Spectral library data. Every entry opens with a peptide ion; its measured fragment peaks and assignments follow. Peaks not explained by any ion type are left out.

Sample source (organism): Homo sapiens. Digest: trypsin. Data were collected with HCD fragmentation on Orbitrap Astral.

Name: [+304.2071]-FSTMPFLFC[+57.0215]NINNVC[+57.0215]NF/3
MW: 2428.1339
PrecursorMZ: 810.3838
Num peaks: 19
120.0804 33 Imm-F
166.0861 6 y1
263.1014 13 y2-17
280.1288 7 y2
342.1758 8 NIN internal
358.2106 8 PFL internal
388.1665 5 C[+57.0215]NI internal
452.2828 7 b1
505.2792 5 PFLF internal
539.3130 11 b2
622.3455 10 b3-18
640.3604 20 b3
743.4121 15 a4
753.3925 11 b4-18
771.4019 100 b4
987.5300 14 a6
1015.5248 31 b6
1128.6183 11 b7
1275.6703 8 b8
Est. probability: 99%